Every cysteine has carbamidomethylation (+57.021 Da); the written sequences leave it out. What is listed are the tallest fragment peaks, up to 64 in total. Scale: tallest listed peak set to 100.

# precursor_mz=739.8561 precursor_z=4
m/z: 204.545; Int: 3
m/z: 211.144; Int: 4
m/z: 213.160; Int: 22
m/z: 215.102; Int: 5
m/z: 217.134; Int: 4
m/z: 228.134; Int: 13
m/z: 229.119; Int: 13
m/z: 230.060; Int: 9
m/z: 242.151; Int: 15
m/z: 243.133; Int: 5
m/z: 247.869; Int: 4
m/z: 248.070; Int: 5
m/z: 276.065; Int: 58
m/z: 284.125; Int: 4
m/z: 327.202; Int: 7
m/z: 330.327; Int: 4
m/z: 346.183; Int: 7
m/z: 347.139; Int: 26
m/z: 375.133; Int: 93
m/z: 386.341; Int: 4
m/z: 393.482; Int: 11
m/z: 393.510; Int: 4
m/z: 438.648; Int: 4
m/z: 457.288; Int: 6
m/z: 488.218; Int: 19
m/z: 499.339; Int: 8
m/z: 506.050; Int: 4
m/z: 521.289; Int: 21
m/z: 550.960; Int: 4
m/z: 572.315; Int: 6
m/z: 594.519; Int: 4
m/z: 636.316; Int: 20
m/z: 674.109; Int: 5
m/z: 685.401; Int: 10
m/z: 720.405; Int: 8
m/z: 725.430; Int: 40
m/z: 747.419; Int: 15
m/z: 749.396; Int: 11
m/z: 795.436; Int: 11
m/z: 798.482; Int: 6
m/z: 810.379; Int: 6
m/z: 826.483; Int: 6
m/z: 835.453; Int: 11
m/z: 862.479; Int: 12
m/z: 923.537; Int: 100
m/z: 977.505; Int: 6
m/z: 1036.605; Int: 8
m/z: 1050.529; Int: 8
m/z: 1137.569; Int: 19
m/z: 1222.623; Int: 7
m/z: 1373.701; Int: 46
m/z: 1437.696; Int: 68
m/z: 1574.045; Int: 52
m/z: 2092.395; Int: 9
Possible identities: {"IVCDVIQAM[+15.9949]EDTKPFSEDLLDAM[+15.9949]KR": "90%"}
PTMs: oxidation on M9 and oxidation on M23
Calculated monoisotopic mass: 2955.4028 Da
Precursor error: -2.5 ppm
Bond coverage: 8 of 24
Precursor neutral mass: 2955.395 Da
Stretches of unproven order: I1-V2, C3-D4, V5-K13, P14-E17, A22-R25
Labelled peaks: [(521.289, "y4"), (636.316, "y5"), (749.396, "y6"), (862.479, "y7"), (977.505, "y8"), (1437.696, "y12"), (213.160, "b2"), (488.218, "b4"), (457.288, "y4-64"), (572.315, "y5-64"), (685.401, "y6-64"), (798.482, "y7-64"), (1373.701, "y12-64"), (327.202, "int(TKP)"), (347.139, "int(QAM[+15.9949])"), (375.133, "int(VCD)")]

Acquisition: Biological source: Schistosoma mansoni. Sample details: material: esophageal fragment; time: adult, 45 days after mouse infection. Proteins were subjected to digestion with trypsin.